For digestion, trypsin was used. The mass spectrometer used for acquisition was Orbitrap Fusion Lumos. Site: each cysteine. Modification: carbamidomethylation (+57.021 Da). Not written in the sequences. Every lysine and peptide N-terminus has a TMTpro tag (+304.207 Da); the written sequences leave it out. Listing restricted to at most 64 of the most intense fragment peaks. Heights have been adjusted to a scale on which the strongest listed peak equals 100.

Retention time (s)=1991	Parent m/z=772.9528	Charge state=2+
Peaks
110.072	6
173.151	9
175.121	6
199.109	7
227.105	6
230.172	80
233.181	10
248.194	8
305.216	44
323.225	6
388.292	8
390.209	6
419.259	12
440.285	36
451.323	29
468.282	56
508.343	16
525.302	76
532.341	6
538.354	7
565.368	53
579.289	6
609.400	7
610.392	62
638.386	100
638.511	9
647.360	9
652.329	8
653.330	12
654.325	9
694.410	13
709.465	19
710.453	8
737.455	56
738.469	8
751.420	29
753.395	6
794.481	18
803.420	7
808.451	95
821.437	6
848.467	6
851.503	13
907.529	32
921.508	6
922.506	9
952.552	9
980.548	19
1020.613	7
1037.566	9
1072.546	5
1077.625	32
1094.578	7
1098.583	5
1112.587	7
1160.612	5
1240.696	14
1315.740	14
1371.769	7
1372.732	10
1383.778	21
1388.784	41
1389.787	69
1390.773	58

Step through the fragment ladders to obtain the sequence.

The precursor sits at m/z 772.9528 with charge 2+, so the neutral mass is 1543.891 Da.

The y series is read from the C-terminus and starts from water plus a proton (19.018):
y1 451.323: +432.305 = K(+304.21)
y2 508.343: +57.020 = G
y3 565.368: +57.025 = G
y4 694.410: +129.042 = E
y5 751.420: +57.010 = G
y6 808.451: +57.031 = G
y7 907.529: +99.078 = V
y8 1020.613: +113.084 = L/I
y9 1077.625: +57.012 = G
From: last y ion; to: whole peptide (MH+); difference: 467.27 = Y with the terminal +304.21

b ladder, read from the N-terminal end, beginning with a proton (1.007):
b1 468.282: +467.275 = Y with the terminal +304.21
b2 525.302: +57.020 = G
b3 638.386: +113.084 = L/I
b4 737.455: +99.069 = V
b5 794.481: +57.026 = G
b6 851.503: +57.022 = G
b7 980.548: +129.045 = E
b8 1037.566: +57.018 = G
b9 1094.578: +57.012 = G
End of the b ladder to MH+ - H2O: 432.31 = K(+304.21)

YGLVGGEGGK matches; calculated mass 1543.886 Da. These steps cannot tell L from I.

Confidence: 99%
Assigned peaks:
305.216	cleaved tag
440.285	a1+
451.323	y1+
468.282	b1+
508.343	y2+
525.302	b2+
565.368	y3+
610.392	a3+
638.386	b3+
694.410	y4+
709.465	a4+
737.455	b4+
751.420	y5+
794.481	b5+
808.451	y6+
851.503	b6+
907.529	y7+
952.552	a7+
980.548	b7+
1020.613	y8+
1037.566	b8+
1077.625	y9+
1094.578	b9+